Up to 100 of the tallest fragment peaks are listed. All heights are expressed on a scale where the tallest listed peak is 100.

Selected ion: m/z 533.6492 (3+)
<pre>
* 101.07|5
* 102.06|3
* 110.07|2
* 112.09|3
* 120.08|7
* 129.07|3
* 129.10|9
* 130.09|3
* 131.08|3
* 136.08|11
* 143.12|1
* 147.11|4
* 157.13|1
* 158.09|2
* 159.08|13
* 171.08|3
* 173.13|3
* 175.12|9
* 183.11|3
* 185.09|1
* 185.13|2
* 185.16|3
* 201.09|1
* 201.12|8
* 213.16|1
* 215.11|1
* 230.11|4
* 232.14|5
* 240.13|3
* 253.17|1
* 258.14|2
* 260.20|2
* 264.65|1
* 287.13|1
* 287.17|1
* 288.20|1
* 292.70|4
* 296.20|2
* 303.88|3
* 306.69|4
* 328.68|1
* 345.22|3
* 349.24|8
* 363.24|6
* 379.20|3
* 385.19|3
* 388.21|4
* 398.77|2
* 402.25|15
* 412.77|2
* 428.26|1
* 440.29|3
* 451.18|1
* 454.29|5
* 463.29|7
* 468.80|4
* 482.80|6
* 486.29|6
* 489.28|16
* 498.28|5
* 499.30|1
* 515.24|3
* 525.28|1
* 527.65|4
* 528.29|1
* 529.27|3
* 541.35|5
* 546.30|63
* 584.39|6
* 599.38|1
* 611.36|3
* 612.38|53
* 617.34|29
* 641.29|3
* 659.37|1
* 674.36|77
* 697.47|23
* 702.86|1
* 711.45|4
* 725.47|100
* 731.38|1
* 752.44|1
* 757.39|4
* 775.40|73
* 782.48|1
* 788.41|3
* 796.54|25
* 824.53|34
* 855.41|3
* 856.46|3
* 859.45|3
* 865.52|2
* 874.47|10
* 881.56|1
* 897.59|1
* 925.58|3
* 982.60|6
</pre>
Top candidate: LRSALALVTGAGSGIGR (very high)
Modifications: none | Elemental formula: C68H123N23O21 | Calculated monoisotopic mass: 1597.9264 Da | Precursor error: -0.4 ppm | From protein: (3R)-3-hydroxyacyl-CoA dehydrogenase (HSD17B8, Q92506) | Species: Homo sapiens
Fragment assignments: {"int. GA-28": 101.07, "Imm-R-17": 112.09, "int. GA": 129.07, "int. SA-28": 131.08, "int. AL-28": 157.13, "y1-17": 158.09, "int. SA": 159.08, "int. VT-28": 173.13, "y1": 175.12, "int. VT-18": 183.11, "int. AL": 185.13, "int. LV-28": 185.16, "int. VT": 201.12, "int. LV": 213.16, "y2-17": 215.11, "int. TGA": 230.11, "y2": 232.14, "int. VTG-18": 240.13, "b2-17": 253.17, "int. VTG": 258.14, "y6-18(2+)": 264.65, "int. TGAG": 287.13, "b6(2+)": 306.69, "y8-18(2+)": 328.68, "y3": 345.22, "b7(2+)": 363.24, "y9-18(2+)": 379.20, "y9(2+)": 388.21, "y4": 402.25, "b8(2+)": 412.77, "b4": 428.26, "b9-18(2+)": 454.29, "b9(2+)": 463.29, "b10-18(2+)": 482.80, "y5": 489.28, "parent-18(3+)": 527.65, "y6-18": 528.29, "y6-17": 529.27, "b5": 541.35, "y6": 546.30, "a6": 584.39, "b6": 612.38, "y7": 617.34, "y8": 674.36, "a7": 697.47, "b7": 725.47, "y9-18": 757.39, "y9": 775.40, "a8": 796.54, "b8": 824.53, "y10-18": 856.46, "y10": 874.47, "b9": 925.58, "b10": 982.60}

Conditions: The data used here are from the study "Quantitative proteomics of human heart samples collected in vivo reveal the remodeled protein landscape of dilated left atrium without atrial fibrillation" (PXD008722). The biological material was derived from Homo sapiens. Sample details: material: right atrium biopsy; clinical group: mitral valve regurgitation; fraction: 8. enzyme=trypsin. Acquisition: HCD on Q Exactive.